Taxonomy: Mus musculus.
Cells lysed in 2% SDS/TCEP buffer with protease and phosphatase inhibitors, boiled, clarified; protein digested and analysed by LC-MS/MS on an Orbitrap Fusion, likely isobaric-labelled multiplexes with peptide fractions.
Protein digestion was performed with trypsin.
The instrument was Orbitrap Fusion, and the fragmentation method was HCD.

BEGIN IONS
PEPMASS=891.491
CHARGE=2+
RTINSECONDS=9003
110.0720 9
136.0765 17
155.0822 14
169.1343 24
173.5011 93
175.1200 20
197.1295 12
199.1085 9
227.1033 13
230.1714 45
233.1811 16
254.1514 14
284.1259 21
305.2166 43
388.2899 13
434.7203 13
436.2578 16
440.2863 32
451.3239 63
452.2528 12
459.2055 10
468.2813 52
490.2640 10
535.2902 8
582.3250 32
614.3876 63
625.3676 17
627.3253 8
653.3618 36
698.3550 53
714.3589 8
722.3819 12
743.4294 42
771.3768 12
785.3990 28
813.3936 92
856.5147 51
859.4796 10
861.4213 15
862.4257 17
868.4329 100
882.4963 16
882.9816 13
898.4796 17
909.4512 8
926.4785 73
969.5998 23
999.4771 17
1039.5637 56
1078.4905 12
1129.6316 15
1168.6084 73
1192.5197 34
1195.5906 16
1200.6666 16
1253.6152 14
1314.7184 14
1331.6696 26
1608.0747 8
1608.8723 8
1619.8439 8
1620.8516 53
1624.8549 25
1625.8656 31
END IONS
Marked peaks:
  451.3239 y1
  614.3876 y2
  743.4294 y3
  856.5147 y4
  969.5998 y5
  1129.6316 y6
  1200.6666 y7
  1314.7184 y8
  468.2813 b1
  582.3250 b2
  653.3618 b3
  813.3936 b4
  926.4785 b5
  1039.5637 b6
  1168.6084 b7
  1331.6696 b8
  909.4512 b5-NH3
  440.2863 a1
  625.3676 a3
  785.3990 a4
  898.4796 a5
  882.4963 prec-H2O++
  882.9816 prec-NH3++
  459.2055 NAC[Carbamidomethyl]I internal
  136.0765 imm Y
  305.2166 intact tag
Proposed sequence: [TMTpro]-YNAC[Carbamidomethyl]ILEYK[TMTpro]
Chance of being right: 99%
PTMs: a TMTpro tag on the N-terminus, carbamidomethylation on C4 and a TMTpro tag on K9
Elemental formula: C69[13C]14H130N14[15N]4O22S
Share of listed intensity explained: 53%
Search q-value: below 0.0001